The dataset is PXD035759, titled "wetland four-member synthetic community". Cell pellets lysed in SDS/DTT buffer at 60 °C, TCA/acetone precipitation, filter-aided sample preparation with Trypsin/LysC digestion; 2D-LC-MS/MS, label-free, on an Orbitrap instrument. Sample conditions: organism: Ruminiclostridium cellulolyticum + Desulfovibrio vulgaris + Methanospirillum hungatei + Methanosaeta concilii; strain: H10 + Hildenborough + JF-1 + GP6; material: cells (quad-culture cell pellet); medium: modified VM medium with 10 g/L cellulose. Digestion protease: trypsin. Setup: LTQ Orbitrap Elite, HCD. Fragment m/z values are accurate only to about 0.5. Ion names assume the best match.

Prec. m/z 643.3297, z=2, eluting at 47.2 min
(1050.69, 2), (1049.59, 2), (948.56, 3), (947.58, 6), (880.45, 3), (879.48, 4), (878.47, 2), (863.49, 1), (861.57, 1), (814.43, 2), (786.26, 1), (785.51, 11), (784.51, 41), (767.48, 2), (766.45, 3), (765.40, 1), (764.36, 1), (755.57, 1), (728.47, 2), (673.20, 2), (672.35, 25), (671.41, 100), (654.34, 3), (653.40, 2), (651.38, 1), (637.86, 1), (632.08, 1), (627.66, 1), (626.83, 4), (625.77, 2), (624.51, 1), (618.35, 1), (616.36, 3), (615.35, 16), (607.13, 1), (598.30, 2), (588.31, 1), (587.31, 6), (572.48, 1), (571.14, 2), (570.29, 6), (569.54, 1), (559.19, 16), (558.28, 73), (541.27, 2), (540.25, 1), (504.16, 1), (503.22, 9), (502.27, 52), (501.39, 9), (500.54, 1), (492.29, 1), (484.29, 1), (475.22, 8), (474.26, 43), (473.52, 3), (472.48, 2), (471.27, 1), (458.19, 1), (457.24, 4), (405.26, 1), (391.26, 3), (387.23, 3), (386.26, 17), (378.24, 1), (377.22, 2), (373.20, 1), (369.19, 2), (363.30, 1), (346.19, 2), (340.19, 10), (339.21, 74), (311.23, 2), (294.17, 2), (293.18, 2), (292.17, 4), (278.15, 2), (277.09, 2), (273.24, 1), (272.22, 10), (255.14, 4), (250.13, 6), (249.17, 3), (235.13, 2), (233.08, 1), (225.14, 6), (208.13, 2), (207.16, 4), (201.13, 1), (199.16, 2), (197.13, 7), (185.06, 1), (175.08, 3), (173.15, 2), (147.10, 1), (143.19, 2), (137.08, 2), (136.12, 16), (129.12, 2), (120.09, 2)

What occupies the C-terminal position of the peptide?
It is arginine (R).

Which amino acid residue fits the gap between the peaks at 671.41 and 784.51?
Here the gap is 113.10, a match for leucine or isoleucine (L/I) with its residue mass of 113.08.

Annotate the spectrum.
y1 175.08; y2 272.22; y3 386.26; y4 501.39; y5 558.28; y6 671.41; y7 784.51; y8 947.58; b2 225.14; b3 339.21; b4 502.27; b5 615.35; b7 785.51; y2-NH3 255.14; y5-NH3 541.27; y6-NH3 654.34; y7-H2O 766.45; b2-H2O 207.16; a2 197.13; a3 311.23; y8++ or a4 474.26; imm. Y 136.12; y3 iso1 387.23; b4 iso1 503.22; y5 iso1 559.19; b5 iso1 616.36; y6 iso1 672.35; y8 iso1 948.56

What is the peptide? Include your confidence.
  (pyro)-QINYILGDNPR (99%)

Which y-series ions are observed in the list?
y1, y2, y3, y4, y5, y6, y7 and y8.

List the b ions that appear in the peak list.
b2, b3, b4, b5 and b7.

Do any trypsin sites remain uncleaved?
No site was missed.